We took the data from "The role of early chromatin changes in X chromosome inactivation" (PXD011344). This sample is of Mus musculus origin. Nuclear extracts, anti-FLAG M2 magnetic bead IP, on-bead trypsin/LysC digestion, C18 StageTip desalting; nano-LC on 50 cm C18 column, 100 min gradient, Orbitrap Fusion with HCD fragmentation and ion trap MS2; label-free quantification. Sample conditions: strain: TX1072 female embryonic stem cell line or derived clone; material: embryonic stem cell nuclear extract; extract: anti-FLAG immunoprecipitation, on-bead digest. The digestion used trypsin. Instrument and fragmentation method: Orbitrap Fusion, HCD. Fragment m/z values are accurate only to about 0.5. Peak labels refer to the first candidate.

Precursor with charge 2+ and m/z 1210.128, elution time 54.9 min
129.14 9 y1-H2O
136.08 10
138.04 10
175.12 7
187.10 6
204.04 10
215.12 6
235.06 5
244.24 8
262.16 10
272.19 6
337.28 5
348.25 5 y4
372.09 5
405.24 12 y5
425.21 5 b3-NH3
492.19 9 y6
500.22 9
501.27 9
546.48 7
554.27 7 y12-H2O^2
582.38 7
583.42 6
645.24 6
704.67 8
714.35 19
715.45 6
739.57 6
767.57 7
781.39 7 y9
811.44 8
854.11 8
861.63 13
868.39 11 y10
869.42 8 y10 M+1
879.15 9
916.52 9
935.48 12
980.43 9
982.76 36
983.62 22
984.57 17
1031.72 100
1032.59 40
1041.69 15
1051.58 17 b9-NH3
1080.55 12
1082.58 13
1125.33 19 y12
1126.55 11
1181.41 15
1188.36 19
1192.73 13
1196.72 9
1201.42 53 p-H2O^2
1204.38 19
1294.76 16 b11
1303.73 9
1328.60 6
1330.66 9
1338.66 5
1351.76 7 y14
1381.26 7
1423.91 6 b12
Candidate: WRVVTLQGQIIEQSGTMSGGGSK
Confidence: strong
Also possible: n/a
Formula: C103H171N31O34S; Calculated monoisotopic mass: 2418.2325 Da; Source protein: Structural maintenance of chromosomes protein 4 (Smc4, Q8CG47); Organism: Mus musculus; Residues whose order the peaks leave open: W1-Q9, G15-M17, G20-K23